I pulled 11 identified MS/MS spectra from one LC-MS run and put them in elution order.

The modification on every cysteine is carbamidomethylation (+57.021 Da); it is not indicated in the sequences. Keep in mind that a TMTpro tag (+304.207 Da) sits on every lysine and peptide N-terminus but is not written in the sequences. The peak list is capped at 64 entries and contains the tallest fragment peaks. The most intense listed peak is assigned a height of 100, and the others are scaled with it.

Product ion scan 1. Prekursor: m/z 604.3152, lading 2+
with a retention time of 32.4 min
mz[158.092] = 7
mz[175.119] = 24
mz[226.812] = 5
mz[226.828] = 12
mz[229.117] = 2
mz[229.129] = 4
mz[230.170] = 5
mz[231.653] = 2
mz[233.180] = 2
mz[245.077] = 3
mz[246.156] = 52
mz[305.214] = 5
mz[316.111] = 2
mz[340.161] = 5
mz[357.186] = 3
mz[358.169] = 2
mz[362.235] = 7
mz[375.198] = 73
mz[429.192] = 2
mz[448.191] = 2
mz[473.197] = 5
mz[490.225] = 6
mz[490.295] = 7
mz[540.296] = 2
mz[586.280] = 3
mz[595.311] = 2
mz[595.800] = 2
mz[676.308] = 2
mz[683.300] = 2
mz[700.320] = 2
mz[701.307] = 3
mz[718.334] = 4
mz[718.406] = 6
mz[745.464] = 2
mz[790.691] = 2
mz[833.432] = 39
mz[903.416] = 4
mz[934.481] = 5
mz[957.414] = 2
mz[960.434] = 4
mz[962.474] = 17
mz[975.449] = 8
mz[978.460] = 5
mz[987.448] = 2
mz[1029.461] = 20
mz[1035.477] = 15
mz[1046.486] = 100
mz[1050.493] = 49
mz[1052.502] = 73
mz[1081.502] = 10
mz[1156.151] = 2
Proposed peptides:
1) GQDLDEAR - 99%
Molecular formula: C43[13C]7H83N13[15N]2O19 | Mass error: -0.6 ppm | Backbone bonds with an ion: 6 of 7 | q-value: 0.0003
Fragment matches: {"158.092": "y1-NH3", "175.119": "y1", "229.117": "DL internal", "229.129": "y2-NH3", "245.077": "DE internal", "246.156": "y2", "305.214": "cleaved tag", "316.111": "DEA internal", "357.186": "y3-H2O", "358.169": "y3-NH3", "362.235": "b1", "375.198": "y3", "473.197": "y4-NH3", "490.225": "y4", "490.295": "b2", "586.280": "y5-NH3", "595.311": "p-H2O^2", "595.800": "p-NH3^2", "700.320": "y6-H2O", "701.307": "y6-NH3", "718.334": "y6", "718.406": "b4", "833.432": "b5", "934.481": "a6", "962.474": "b6"}

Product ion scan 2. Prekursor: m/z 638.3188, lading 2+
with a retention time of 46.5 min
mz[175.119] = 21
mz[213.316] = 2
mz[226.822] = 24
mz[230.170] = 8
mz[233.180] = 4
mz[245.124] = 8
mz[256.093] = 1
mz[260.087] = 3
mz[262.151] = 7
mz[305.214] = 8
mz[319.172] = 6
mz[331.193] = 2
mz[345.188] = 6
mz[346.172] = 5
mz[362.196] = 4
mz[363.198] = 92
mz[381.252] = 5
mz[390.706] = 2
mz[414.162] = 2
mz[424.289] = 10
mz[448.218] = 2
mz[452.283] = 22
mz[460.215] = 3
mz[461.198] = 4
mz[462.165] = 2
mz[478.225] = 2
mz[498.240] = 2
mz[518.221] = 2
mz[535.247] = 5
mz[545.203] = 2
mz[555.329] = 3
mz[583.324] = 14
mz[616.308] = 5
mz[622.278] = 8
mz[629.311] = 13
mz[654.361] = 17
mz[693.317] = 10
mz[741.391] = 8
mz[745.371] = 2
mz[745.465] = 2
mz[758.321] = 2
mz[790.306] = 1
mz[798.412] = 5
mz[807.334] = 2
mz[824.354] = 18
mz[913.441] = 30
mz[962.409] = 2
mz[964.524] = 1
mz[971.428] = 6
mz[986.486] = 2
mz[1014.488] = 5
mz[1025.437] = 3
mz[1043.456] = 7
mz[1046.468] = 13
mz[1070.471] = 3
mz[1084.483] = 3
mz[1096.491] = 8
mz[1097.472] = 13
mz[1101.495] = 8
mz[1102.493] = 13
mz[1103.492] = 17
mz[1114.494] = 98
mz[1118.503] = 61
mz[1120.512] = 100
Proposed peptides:
1) FMASGDTSR - 99%
Molecular formula: C47[13C]7H87N13[15N]2O18S | Mass error: -1.5 ppm | Backbone bonds with an ion: 8 of 8 | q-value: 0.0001
Fragment matches: {"175.119": "y1", "245.124": "y2-NH3", "260.087": "SGD internal", "262.151": "y2", "305.214": "cleaved tag", "345.188": "y3-H2O", "346.172": "y3-NH3", "363.198": "y3", "424.289": "a1", "452.283": "b1", "460.215": "y4-H2O", "461.198": "y4-NH3", "478.225": "y4", "518.221": "y5-NH3", "535.247": "y5", "555.329": "a2", "583.324": "b2", "622.278": "y6", "629.311": "p-H2O^2", "654.361": "b3", "693.317": "y7", "741.391": "b4", "798.412": "b5", "807.334": "y8-NH3", "824.354": "y8", "913.441": "b6", "986.486": "a7", "1014.488": "b7"}

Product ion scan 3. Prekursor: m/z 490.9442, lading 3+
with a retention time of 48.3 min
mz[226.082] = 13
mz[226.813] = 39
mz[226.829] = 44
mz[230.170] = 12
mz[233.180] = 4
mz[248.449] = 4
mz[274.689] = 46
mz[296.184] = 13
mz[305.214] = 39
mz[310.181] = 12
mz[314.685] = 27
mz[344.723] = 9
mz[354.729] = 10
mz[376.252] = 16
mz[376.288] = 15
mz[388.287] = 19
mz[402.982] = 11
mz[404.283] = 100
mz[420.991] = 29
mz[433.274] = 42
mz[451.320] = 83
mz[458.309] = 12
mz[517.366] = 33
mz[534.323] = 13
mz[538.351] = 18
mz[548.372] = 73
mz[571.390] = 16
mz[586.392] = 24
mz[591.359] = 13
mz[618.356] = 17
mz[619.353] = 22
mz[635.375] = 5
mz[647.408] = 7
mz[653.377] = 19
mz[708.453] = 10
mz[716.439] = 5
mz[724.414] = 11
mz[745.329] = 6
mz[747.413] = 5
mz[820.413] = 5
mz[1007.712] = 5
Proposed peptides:
1) AGWQADSK - 99%
Molecular formula: C53[13C]14H105N13[15N]4O19 | Mass error: -1.1 ppm | Backbone bonds with an ion: 7 of 7 | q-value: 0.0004
Fragment matches: {"305.214": "cleaved tag", "376.252": "b1", "433.274": "b2", "451.320": "y1", "538.351": "y2", "591.359": "a3", "619.353": "b3", "635.375": "y3-H2O", "653.377": "y3", "724.414": "y4", "747.413": "b4"}

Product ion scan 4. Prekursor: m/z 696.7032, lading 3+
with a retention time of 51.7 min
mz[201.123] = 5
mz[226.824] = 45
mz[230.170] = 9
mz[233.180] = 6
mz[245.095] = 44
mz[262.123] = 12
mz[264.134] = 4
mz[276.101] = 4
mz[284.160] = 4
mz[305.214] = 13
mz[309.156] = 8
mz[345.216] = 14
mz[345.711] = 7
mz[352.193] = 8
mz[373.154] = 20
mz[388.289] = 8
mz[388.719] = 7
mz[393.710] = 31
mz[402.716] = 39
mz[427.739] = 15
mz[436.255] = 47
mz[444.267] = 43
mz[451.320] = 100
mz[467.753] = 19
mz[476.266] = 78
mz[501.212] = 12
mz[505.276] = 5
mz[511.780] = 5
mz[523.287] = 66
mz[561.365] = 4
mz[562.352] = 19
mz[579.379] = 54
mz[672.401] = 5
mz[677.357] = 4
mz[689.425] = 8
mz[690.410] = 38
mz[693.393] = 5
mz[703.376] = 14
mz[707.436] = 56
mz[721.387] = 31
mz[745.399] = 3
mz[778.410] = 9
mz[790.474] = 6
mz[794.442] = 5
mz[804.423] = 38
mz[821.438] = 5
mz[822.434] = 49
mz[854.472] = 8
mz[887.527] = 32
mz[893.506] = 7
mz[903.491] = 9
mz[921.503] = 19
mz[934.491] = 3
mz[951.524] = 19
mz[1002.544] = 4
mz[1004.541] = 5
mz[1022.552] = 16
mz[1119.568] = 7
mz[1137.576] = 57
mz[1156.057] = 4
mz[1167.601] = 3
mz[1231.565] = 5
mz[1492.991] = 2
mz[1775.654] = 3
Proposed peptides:
1) MSPTTVTDPM(+15.99)QQK - 99%
Molecular formula: C76[13C]14H152N18[15N]4O29S2 | Mass error: -0.5 ppm | Backbone bonds with an ion: 11 of 12 | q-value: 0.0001
Fragment matches: {"201.123": "TV internal", "245.095": "PM(+15.99) internal", "276.101": "M(+15.99)Q internal", "305.214": "cleaved tag", "345.711": "y3-NH3^2", "373.154": "PM(+15.99)Q internal", "427.739": "y4^2", "436.255": "b1", "444.267": "y5-CH4SO^2", "451.320": "y1", "467.753": "y5-NH3^2", "476.266": "y5^2", "501.212": "PM(+15.99)QQ internal", "505.276": "b2-H2O", "523.287": "b2", "561.365": "y2-H2O", "562.352": "y2-NH3", "579.379": "y2", "689.425": "y3-H2O", "690.410": "y3-NH3", "693.393": "a4", "703.376": "b4-H2O", "707.436": "y3", "721.387": "b4", "790.474": "y4-CH4SO", "794.442": "a5", "804.423": "b5-H2O", "822.434": "b5", "854.472": "y4", "887.527": "y5-CH4SO", "893.506": "a6", "903.491": "b6-H2O", "921.503": "b6", "934.491": "y5-NH3", "951.524": "y5", "1004.541": "b7-H2O", "1022.552": "b7", "1119.568": "b8-H2O", "1137.576": "b8", "1167.601": "y7"}

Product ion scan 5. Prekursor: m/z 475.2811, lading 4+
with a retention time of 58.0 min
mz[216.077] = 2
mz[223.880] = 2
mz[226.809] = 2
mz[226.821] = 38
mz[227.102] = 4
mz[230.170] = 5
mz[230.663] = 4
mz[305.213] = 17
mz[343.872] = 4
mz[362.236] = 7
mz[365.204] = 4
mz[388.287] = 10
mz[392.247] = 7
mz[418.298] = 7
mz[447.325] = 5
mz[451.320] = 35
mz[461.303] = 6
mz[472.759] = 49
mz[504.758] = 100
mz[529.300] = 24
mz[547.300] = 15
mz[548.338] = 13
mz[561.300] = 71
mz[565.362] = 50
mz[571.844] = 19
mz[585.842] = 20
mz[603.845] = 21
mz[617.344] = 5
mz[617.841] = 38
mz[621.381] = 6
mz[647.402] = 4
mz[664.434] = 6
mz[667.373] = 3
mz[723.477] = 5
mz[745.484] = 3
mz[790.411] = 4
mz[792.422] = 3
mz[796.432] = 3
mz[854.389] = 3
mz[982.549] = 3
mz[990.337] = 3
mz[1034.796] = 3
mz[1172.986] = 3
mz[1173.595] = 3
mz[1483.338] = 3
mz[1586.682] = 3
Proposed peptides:
1) LGM(+15.99)DRDIIVNK - 99%
Molecular formula: C70[13C]14H146N18[15N]4O24S | Mass error: +0.0 ppm | Backbone bonds with an ion: 6 of 10 | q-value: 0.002
Fragment matches: {"305.213": "cleaved tag", "418.298": "b1", "447.325": "a2", "451.320": "y1", "504.758": "b6^2", "548.338": "y2-NH3", "561.300": "b7^2", "565.362": "y2", "617.841": "b8^2", "647.402": "y3-NH3", "664.434": "y3", "667.373": "b9^2"}

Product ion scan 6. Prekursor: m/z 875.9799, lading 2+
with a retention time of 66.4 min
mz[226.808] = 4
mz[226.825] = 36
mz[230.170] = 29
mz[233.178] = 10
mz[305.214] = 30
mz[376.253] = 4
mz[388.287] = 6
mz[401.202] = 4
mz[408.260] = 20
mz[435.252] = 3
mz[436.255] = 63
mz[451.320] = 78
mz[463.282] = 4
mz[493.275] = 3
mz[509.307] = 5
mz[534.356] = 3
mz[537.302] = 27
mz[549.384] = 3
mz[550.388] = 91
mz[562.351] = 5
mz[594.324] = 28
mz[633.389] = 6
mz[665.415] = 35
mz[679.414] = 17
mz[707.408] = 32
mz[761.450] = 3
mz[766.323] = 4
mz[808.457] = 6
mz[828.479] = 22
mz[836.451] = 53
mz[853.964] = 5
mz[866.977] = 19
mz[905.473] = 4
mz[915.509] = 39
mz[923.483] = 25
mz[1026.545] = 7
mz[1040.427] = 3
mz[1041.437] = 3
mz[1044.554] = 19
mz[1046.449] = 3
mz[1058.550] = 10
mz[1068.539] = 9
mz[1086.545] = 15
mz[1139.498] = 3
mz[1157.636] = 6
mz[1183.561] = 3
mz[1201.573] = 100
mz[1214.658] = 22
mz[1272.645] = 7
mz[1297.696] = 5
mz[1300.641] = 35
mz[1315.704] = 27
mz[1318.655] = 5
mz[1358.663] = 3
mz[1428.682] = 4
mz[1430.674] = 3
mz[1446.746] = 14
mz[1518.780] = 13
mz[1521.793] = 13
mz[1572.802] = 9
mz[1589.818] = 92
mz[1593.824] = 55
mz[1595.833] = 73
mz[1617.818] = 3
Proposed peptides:
1) MTGLESYDVK - 99%
Molecular formula: C65[13C]14H129N13[15N]4O24S | Mass error: -0.9 ppm | Backbone bonds with an ion: 9 of 9 | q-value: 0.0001
Fragment matches: {"305.214": "cleaved tag", "401.202": "TGLE internal", "408.260": "a1", "436.255": "b1", "451.320": "y1", "509.307": "a2", "537.302": "b2", "550.388": "y2", "594.324": "b3", "665.415": "y3", "679.414": "a4", "707.408": "b4", "808.457": "a5", "828.479": "y4", "836.451": "b5", "866.977": "p-H2O^2", "905.473": "b6-H2O", "915.509": "y5", "923.483": "b6", "1026.545": "y6-H2O", "1044.554": "y6", "1058.550": "a7", "1068.539": "b7-H2O", "1086.545": "b7", "1157.636": "y7", "1183.561": "b8-H2O", "1201.573": "b8", "1214.658": "y8", "1272.645": "a9", "1297.696": "y9-H2O", "1300.641": "b9", "1315.704": "y9"}

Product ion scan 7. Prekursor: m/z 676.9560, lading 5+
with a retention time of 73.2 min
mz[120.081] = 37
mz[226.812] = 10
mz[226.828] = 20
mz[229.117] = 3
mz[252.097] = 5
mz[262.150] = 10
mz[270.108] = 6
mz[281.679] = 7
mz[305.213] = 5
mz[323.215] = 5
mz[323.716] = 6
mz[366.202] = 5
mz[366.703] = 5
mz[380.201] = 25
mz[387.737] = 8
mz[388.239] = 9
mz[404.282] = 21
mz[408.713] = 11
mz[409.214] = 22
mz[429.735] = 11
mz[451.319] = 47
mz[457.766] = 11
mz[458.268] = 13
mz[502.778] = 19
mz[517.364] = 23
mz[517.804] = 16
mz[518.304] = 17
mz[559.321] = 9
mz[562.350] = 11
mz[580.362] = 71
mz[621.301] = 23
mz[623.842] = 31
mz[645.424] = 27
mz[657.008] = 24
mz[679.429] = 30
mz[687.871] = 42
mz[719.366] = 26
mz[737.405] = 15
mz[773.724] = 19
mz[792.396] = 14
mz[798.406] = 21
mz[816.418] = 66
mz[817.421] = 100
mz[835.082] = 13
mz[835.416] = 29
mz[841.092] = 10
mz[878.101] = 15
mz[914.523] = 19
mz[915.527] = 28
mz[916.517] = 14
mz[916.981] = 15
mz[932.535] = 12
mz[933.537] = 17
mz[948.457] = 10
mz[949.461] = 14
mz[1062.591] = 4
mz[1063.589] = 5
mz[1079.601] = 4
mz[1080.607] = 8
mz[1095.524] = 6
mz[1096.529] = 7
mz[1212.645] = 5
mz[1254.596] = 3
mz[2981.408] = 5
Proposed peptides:
1) MRPSLDIEQVATGEHWYGQQAVEK - 99%
Molecular formula: C137[13C]14H236N36[15N]4O45S | Mass error: -1.3 ppm | Backbone bonds with an ion: 11 of 23 | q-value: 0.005
Fragment matches: {"281.679": "y2-H2O^2", "305.213": "cleaved tag", "451.319": "y1", "502.778": "b6^2", "559.321": "b7^2", "562.350": "y2-H2O", "580.362": "y2", "623.842": "b8^2", "657.008": "b15^3", "679.429": "y3", "687.871": "b9^2", "737.405": "b10^2", "792.396": "b18^3", "835.082": "b19^3", "835.416": "b19^3+i"}
Probably mixed in: VLQEGTFMPVGATESR, 3+, precursor 676.03. Ions: y2 262.150, b2 517.364, b3 645.424, y7 719.366, y8 816.418, b6 932.535, b7 1079.601

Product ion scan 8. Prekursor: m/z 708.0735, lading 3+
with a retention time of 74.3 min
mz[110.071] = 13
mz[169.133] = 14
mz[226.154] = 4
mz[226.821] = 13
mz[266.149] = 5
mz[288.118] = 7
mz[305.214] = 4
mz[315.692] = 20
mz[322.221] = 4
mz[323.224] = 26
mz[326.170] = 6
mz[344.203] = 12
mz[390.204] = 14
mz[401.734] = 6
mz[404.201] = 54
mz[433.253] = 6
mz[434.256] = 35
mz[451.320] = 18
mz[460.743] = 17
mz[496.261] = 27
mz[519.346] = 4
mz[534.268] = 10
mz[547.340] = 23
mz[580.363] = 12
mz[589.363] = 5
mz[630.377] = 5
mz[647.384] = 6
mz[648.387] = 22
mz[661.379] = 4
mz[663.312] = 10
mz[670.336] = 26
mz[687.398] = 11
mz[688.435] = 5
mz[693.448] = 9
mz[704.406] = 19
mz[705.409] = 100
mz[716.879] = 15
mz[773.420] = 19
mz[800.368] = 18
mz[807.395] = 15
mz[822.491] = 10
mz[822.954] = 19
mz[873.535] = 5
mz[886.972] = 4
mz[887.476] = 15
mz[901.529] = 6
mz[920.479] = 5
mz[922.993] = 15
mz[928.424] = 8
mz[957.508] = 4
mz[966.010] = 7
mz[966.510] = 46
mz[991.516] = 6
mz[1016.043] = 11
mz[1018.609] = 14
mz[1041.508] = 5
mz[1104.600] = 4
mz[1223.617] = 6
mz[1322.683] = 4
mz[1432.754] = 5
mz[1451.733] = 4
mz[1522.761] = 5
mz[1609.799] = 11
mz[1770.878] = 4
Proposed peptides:
1) YSDHIALPVEIEK - 99%
Molecular formula: C85[13C]14H158N18[15N]4O28 | Mass error: +0.9 ppm | Backbone bonds with an ion: 9 of 12 | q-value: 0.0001
Fragment matches: {"110.071": "imm. H", "305.214": "cleaved tag", "326.170": "PVE internal", "404.201": "b4^2", "451.320": "y1", "460.743": "b5^2", "496.261": "b6^2", "580.363": "y2", "670.336": "b3", "693.448": "y3", "807.395": "b4", "822.491": "y4", "920.479": "b5", "991.516": "b6", "1018.609": "y6", "1104.600": "b7"}

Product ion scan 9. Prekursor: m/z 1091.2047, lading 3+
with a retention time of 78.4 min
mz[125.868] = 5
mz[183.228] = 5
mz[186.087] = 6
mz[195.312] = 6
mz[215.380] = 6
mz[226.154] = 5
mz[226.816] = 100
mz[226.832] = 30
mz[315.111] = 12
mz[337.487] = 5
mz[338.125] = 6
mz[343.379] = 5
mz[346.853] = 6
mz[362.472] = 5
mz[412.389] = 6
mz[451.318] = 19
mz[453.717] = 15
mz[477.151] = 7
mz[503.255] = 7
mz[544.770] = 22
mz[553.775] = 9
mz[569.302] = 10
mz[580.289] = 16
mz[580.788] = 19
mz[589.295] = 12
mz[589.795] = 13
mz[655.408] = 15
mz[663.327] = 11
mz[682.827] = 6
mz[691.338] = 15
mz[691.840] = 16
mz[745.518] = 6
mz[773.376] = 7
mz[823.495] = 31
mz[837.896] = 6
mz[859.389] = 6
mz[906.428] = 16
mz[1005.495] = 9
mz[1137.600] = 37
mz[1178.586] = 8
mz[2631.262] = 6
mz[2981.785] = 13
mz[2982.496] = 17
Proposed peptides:
1) YHDADVTAFGYEYGQLPGCPAGFK - 90%
Molecular formula: C138[13C]14H217N31[15N]4O43S | Mass error: -0.6 ppm | Backbone bonds with an ion: 9 of 23 | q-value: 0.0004
Fragment matches: {"186.087": "GQ internal", "315.111": "PGC internal", "451.318": "y1", "453.717": "b5^2", "503.255": "b6^2", "544.770": "b7-H2O^2", "553.775": "b7^2", "569.302": "y8^2", "580.289": "b8-H2O^2", "580.788": "b8-H2O^2+i", "589.295": "b8^2", "589.795": "b8^2+i", "655.408": "y3", "691.338": "b10^2", "691.840": "b10^2+i", "823.495": "y5", "906.428": "b5", "1005.495": "b6", "1137.600": "y8"}

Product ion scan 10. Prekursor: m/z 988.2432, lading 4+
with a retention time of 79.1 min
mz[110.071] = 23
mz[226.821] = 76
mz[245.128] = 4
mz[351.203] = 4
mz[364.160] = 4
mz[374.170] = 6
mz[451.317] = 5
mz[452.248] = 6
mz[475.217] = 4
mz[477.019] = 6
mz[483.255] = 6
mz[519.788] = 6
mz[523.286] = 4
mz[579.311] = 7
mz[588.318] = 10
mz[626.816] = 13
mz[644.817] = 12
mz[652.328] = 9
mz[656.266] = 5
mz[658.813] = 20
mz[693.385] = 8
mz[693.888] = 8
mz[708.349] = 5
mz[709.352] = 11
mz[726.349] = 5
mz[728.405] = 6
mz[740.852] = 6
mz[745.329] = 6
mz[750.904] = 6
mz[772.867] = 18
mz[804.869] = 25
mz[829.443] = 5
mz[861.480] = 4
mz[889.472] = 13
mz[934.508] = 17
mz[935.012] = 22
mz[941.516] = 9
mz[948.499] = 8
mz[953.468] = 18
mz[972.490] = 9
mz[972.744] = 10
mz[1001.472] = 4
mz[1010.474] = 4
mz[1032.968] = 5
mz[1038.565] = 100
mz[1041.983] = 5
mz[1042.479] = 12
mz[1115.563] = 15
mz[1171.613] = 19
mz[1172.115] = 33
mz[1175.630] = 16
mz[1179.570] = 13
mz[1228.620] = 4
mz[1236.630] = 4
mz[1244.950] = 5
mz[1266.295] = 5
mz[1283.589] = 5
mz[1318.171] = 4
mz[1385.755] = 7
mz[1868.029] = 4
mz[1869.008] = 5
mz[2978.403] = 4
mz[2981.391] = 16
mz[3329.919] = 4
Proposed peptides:
1) M(+15.99)AEGPFPEHYEPFETPLGTNPLHPNVISNPAAR - 90%
Molecular formula: C172[13C]7H266N44[15N]2O53S | Mass error: +0.2 ppm | Backbone bonds with an ion: 15 of 32 | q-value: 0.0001
Fragment matches: {"110.071": "imm. H", "245.128": "PF internal", "364.160": "PEH internal", "374.170": "FPE internal", "452.248": "b1", "475.217": "PFET internal", "483.255": "PLGTN internal", "519.788": "y10^2", "523.286": "b2", "579.311": "y11-H2O^2", "588.318": "y11^2", "652.328": "b3", "656.266": "PEHYE internal", "658.813": "b9^2", "693.385": "y13^2", "693.888": "y13^2+i", "709.352": "b4", "728.405": "y7", "804.869": "b11^2", "829.443": "y16^2", "889.472": "b6-CH4SO", "934.508": "y18^2", "935.012": "y18^2+i", "941.516": "y9", "953.468": "b6", "1032.968": "b15-H2O^2", "1038.565": "y10", "1041.983": "b15^2", "1115.563": "b8-CH4SO", "1171.613": "y22^2", "1172.115": "y22^2+i", "1175.630": "y11", "1179.570": "b8", "1385.755": "y13", "1868.029": "y18"}

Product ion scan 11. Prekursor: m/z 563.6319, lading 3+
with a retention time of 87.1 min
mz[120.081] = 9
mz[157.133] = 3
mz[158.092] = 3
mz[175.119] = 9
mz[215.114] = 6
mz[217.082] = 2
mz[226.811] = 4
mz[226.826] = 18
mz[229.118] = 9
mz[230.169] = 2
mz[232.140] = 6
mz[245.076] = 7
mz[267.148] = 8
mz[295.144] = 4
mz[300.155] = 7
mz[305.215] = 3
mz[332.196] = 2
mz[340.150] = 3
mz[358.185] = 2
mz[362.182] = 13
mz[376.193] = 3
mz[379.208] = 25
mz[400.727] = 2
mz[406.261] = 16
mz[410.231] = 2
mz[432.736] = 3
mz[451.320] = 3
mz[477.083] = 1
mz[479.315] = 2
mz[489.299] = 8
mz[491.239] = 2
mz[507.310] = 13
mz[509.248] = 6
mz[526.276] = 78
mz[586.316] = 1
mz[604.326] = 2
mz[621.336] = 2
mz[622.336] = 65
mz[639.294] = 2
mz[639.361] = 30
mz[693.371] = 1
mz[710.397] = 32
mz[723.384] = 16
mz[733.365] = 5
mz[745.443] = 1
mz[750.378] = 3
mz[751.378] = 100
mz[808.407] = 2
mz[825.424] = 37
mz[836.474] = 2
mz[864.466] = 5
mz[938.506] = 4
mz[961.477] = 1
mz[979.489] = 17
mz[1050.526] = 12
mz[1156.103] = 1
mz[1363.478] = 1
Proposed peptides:
1) TTDELDAIFFGR - 99%
Molecular formula: C70[13C]7H118N16[15N]2O24 | Mass error: -0.2 ppm | Backbone bonds with an ion: 11 of 11 | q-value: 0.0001
Fragment matches: {"120.081": "imm. F", "158.092": "y1-NH3", "175.119": "y1", "215.114": "y2-NH3", "217.082": "TD internal", "229.118": "LD internal", "232.140": "y2", "245.076": "DE internal", "267.148": "FF-CO internal", "295.144": "FF internal", "300.155": "LDA internal", "305.215": "cleaved tag", "332.196": "AIF internal", "362.182": "y3-NH3", "379.208": "y3", "406.261": "b1", "479.315": "a2", "489.299": "b2-H2O", "507.310": "b2", "509.248": "y4-NH3", "526.276": "y4", "604.326": "b3-H2O", "622.336": "b3", "639.361": "y5", "693.371": "y6-NH3", "710.397": "y6", "723.384": "a4", "733.365": "b4-H2O", "751.378": "b4", "825.424": "y7", "864.466": "b5", "938.506": "y8", "961.477": "b6-H2O", "979.489": "b6", "1050.526": "b7"}

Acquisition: Digestion enzyme: trypsin. Mass spectrometer used: Orbitrap Fusion Lumos.